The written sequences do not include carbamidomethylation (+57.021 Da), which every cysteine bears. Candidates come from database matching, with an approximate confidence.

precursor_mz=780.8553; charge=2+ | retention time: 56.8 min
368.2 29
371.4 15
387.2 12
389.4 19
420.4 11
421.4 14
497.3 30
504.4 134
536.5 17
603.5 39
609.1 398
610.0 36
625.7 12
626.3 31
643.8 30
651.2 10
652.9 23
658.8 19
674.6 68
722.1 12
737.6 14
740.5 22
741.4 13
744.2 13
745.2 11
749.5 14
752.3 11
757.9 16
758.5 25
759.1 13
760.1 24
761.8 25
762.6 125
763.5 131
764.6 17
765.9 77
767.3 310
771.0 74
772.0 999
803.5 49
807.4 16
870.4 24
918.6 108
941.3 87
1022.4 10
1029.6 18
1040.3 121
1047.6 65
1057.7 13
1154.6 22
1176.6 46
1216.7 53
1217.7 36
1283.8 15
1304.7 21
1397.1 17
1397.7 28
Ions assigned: 368.2 b3-NH3+; 497.3 b4-NH3+; 504.4 y4+; 603.5 y5+; 626.3 b5-NH3+; 652.9 y11++; 674.6 y6+; 740.5 b6-H2O+; 758.5 b6+; 772.0 parent-H2O++; 803.5 y7+; 870.4 b7-NH3+; 918.6 y8+; 941.3 b8-NH3+; 1040.3 b9-NH3+; 1047.6 y9+; 1154.6 b10-H2O+; 1176.6 y10+; 1304.7 y11+; 1397.7 b12-NH3+
Call: QQQEEDEAVDEIK, probability 99%
Matched intensity: 54%
Bond coverage: 8 of 12
Organism: Saccharomyces cerevisiae
Measured neutral mass: 1559.696 Da

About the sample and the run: Sampled organism(s): Saccharomyces cerevisiae. Sample details: material: mother cells; treatment: alpha-factor synchronization; time: one cell cycle after G1 release; fraction: fraction 1. Digestion: trypsin. Recorded on LTQ Orbitrap. Fragment masses are of low resolution, good to about 0.5 m/z.